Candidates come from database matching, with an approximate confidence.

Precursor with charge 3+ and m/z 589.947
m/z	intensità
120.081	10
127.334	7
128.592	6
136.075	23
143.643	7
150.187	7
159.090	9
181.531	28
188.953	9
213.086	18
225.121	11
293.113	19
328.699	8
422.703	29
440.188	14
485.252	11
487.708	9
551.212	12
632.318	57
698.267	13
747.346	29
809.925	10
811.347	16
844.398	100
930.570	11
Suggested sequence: EEFYELIPDFFYR [very strong]
Modified residues: none
Chemical formula: C87H114N16O24
Bond coverage: 6 of 12
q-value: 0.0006
From protein: Hypoxia up-regulated protein 1 (A0A0K2TA14)
Residues: 338-350
Neutral mass: 1766.819 Da
Order not fixed by the main ion series: E1-E5, F11-R13
Explained peaks:
120.081,F immonium
136.075,Y immonium
213.086,int. PD
293.113,int. YE
422.703,y6++
485.252,y3
551.212,b4-H2O
632.318,y4
698.267,b5
747.346,y5
811.347,b6
844.398,y6

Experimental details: This one is from Lepeophtheirus salmonis. Cement dissected from adult female lice, SDS-PAGE with colloidal Coomassie, 100 kDa band excised, in-gel reduction, alkylation and trypsin digestion; nanoLC C18 Orbitrap Eclipse with FAIMS, DDA. Sample details: material: cement (egg string material); time: adult female; extract: SDS-PAGE gel band at 100 kDa. Digestion enzyme: trypsin. MS instrument: Orbitrap Eclipse | fragmentation: HCD.